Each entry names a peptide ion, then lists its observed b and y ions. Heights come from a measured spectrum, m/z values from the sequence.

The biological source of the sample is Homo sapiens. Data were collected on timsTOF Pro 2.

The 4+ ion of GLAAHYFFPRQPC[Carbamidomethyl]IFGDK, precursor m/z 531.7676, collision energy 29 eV
262.140,65 (y(2)); 319.161,76 (y(3)); 450.246,99 (b(5)); 466.230,44 (y(4)); 579.314,47 (y(5));
580.804,63 (b(10)²⁺); 609.308,75 (y(10)²⁺); 756.377,83 (y(12)²⁺); 760.378,73 (b(7)); 773.375,33 (b(13)²⁺);
836.397,64 (y(7)); 837.909,49 (y(13)²⁺); 903.451,75 (b(15)²⁺); 906.438,41 (y(14)²⁺); 907.446,100 (b(8));
1217.609,44 (y(10))

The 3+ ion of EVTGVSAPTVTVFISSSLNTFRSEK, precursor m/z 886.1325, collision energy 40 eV
330.166,77 (b(3)); 387.187,57 (b(4)); 486.256,57 (b(5)); 541.285,56 (y(9)²⁺); 573.288,44 (b(6));
644.325,35 (b(7)); 666.357,31 (y(5)); 684.859,44 (y(12)²⁺); 767.405,46 (y(6)); 858.452,36 (y(15)²⁺);
881.448,17 (y(7)); 907.986,56 (y(16)²⁺); 958.510,31 (y(17)²⁺); 994.532,5 (y(8)); 1007.036,49 (y(18)²⁺);
1042.542,21 (b(11)); 1042.555,61 (y(19)²⁺); 1081.564,16 (y(9)); 1086.071,100 (y(20)²⁺); 1135.605,65 (y(21)²⁺);
1164.116,51 (y(22)²⁺); 1214.640,54 (y(23)²⁺); 1255.628,45 (y(11)); 1255.642,32 (b(24)²⁺); 1368.712,41 (y(12))

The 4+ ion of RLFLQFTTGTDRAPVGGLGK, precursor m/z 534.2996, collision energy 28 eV
317.218,85 (y(3)); 329.705,71 (b(5)²⁺); 417.261,52 (b(3)); 431.261,48 (y(5)); 530.330,46 (y(6));
530.345,59 (b(4)); 535.801,45 (y(11)²⁺); 564.312,92 (y(12)²⁺); 614.836,82 (y(13)²⁺); 627.382,40 (y(7));
640.835,95 (b(11)²⁺); 658.404,36 (b(5)); 665.360,100 (y(14)²⁺); 698.420,43 (y(8)); 738.894,97 (y(15)²⁺);
805.472,38 (b(6)); 1127.617,37 (y(12))

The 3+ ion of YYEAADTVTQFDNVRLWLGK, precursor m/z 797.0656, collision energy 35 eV
317.218,15 (y(3)); 327.134,48 (b(2)); 456.177,55 (b(3)); 503.298,22 (y(4)); 527.214,24 (b(4));
598.251,53 (b(5)); 624.348,33 (y(10)²⁺); 688.378,19 (y(11)²⁺); 713.278,25 (b(6)); 738.902,16 (y(12)²⁺);
772.483,17 (y(6)); 788.436,20 (y(13)²⁺); 814.325,27 (b(7)); 838.960,65 (y(14)²⁺); 871.551,19 (y(7));
896.473,73 (y(15)²⁺); 931.992,86 (y(16)²⁺); 967.510,100 (y(17)²⁺); 985.594,27 (y(8)); 1014.441,11 (b(9));
1032.031,88 (y(18)²⁺); 1100.621,25 (y(9)); 1113.563,34 (y(19)²⁺); 1122.042,29 (b(19)²⁺); 1142.500,11 (b(10));
1404.595,10 (b(12))

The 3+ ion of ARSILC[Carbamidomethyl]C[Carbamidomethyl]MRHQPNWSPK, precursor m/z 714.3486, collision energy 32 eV
244.166,33 (y(2)); 331.198,58 (y(3)); 428.262,31 (b(4)); 541.346,37 (b(5)); 574.778,62 (b(9)²⁺);
643.307,63 (b(10)²⁺); 701.376,6 (b(6)); 707.337,55 (b(11)²⁺); 728.373,57 (y(6)); 800.850,18 (y(12)²⁺);
812.885,68 (b(13)²⁺); 857.392,24 (y(13)²⁺); 861.407,100 (b(7)); 905.924,63 (b(14)²⁺); 949.440,83 (b(15)²⁺);
957.450,69 (y(15)²⁺)

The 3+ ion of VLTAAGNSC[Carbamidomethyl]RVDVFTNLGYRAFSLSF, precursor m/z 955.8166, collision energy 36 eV
253.118,53 (y(2)); 314.207,34 (b(3)); 366.202,70 (y(3)); 453.234,100 (y(4)); 456.282,72 (b(5));
513.303,27 (b(6)); 565.293,64 (b(11)²⁺); 622.806,63 (b(12)²⁺); 627.346,42 (b(7)); 637.830,45 (y(11)²⁺);
671.340,25 (y(6)); 672.340,47 (b(13)²⁺); 688.354,25 (y(12)²⁺); 745.875,56 (b(14)²⁺); 761.888,63 (y(13)²⁺);
796.398,44 (b(15)²⁺); 827.441,54 (y(7)); 853.420,52 (b(16)²⁺); 909.962,33 (b(17)²⁺); 938.473,38 (b(18)²⁺);
990.504,10 (y(8)); 1020.004,64 (b(19)²⁺); 1047.526,26 (y(9)); 1098.055,32 (b(20)²⁺); 1129.578,14 (b(11));
1133.573,32 (b(21)²⁺); 1160.610,44 (y(10)); 1177.073,46 (y(20)²⁺); 1205.584,36 (y(21)²⁺); 1207.108,71 (b(22)²⁺);
1241.103,69 (y(22)²⁺); 1244.605,64 (b(12)); 1250.624,53 (b(23)²⁺); 1274.653,47 (y(11)); 1276.621,43 (y(23)²⁺);
1307.166,44 (b(24)²⁺); 1327.145,24 (y(24)²⁺); 1343.674,17 (b(13)); 1350.682,52 (b(25)²⁺); 1375.700,22 (y(12));
1383.687,17 (y(25)²⁺)

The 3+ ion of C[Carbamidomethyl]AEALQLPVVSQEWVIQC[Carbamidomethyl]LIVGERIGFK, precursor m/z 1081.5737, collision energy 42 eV
361.118,65 (b(3)); 432.155,40 (b(4)); 545.239,16 (b(5)); 673.297,36 (b(6)); 786.381,33 (b(7));
806.452,46 (y(7)); 883.434,6 (b(8)); 982.503,50 (b(9)); 1038.059,38 (y(17)²⁺); 1081.571,100 (b(10));
1081.575,72 (y(18)²⁺); 1180.643,38 (y(20)²⁺); 1229.170,49 (y(21)²⁺); 1285.712,25 (y(22)²⁺); 1349.741,50 (y(23)²⁺);
1406.283,47 (y(24)²⁺)

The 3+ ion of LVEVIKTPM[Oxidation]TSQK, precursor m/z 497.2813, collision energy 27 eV
342.202,45 (b(3)); 362.203,45 (y(3)); 441.271,38 (b(4)); 463.251,69 (y(4)); 468.745,100 (y(8)²⁺);
525.287,84 (y(9)²⁺); 574.821,77 (y(10)²⁺); 639.342,96 (y(11)²⁺); 688.876,90 (y(12)²⁺); 707.339,93 (y(6));
808.387,100 (y(7)); 936.482,51 (y(8)); 1049.566,50 (y(9))

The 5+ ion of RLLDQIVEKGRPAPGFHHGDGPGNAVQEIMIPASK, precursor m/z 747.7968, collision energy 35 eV
380.225,82 (y(7)²⁺); 383.277,70 (b(3)); 402.235,56 (y(4)); 498.303,68 (b(4)); 515.319,50 (y(5));
576.840,88 (b(10)²⁺); 626.362,64 (b(5)); 646.359,62 (y(6)); 739.446,85 (b(6)); 759.443,80 (y(7));
888.486,50 (y(8)); 889.507,45 (b(16)²⁺); 958.037,38 (b(17)²⁺); 979.481,57 (y(19)²⁺); 1016.544,71 (y(9));
1026.566,100 (b(18)²⁺); 1112.590,59 (b(20)²⁺); 1115.613,68 (y(10)); 1165.571,46 (y(23)²⁺)

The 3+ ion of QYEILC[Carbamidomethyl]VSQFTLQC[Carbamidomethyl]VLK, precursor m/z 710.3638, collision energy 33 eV
260.197,61 (y(2)); 380.723,48 (y(6)²⁺); 421.172,54 (b(3)); 431.247,100 (y(7)²⁺); 504.781,60 (y(8)²⁺);
519.296,76 (y(4)); 534.256,69 (b(4)); 647.340,69 (b(5)); 647.354,96 (y(5)); 760.439,42 (y(6));
798.418,39 (y(13)²⁺); 807.371,77 (b(6)); 861.486,74 (y(7)); 906.439,50 (b(7)); 993.471,63 (b(8));
1008.555,60 (y(8)); 1121.530,68 (b(9)); 1136.613,34 (y(9)); 1223.645,20 (y(10)); 1322.714,46 (y(11))

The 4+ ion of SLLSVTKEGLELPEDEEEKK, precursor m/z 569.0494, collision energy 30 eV
275.208,27 (y(2)); 502.233,100 (y(8)²⁺); 533.293,12 (y(4)); 558.775,32 (y(9)²⁺); 635.866,53 (b(12)²⁺);
662.336,47 (y(5)); 772.870,33 (y(13)²⁺); 777.362,22 (y(6)); 858.493,7 (b(8)); 887.441,48 (y(15)²⁺);
906.405,16 (y(7)); 915.515,21 (b(9)); 936.975,34 (y(16)²⁺); 980.492,25 (y(17)²⁺); 1003.458,47 (y(8));
1028.599,11 (b(10)); 1116.542,16 (y(9)); 1157.641,20 (b(11)); 1415.690,28 (y(12))

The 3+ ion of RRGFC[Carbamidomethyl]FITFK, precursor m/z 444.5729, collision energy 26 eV
294.181,52 (y(2)); 339.169,71 (b(5)²⁺); 412.703,44 (b(6)²⁺); 469.245,55 (b(7)²⁺); 517.299,42 (b(4));
519.769,100 (b(8)²⁺); 593.303,56 (b(9)²⁺); 677.330,6 (b(5)); 824.398,6 (b(6)); 937.482,39 (b(7));
1038.530,15 (b(8))

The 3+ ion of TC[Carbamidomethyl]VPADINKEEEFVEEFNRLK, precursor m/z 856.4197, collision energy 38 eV
262.086,35 (b(2)); 339.208,22 (y(5)²⁺); 361.154,36 (b(3)); 529.244,13 (b(5)); 530.341,18 (y(4));
591.319,19 (y(9)²⁺); 644.271,17 (b(6)); 693.814,32 (b(12)²⁺); 806.452,13 (y(6)); 848.931,15 (y(13)²⁺);
935.495,12 (y(7)); 962.494,26 (y(15)²⁺); 1020.008,35 (y(16)²⁺); 1034.563,11 (y(8)); 1055.526,24 (y(17)²⁺);
1104.053,100 (y(18)²⁺); 1153.587,23 (y(19)²⁺); 1181.631,10 (y(9)); 1233.602,11 (y(20)²⁺); 1439.717,13 (y(11));
1568.759,16 (y(12))

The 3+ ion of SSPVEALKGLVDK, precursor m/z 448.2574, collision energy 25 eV
361.208,81 (y(3)); 474.292,67 (y(4)); 531.314,28 (y(5)); 536.324,100 (y(10)²⁺); 584.850,71 (y(11)²⁺);
659.409,42 (y(6)); 812.451,66 (b(8)); 843.530,48 (y(8)); 972.572,23 (y(9))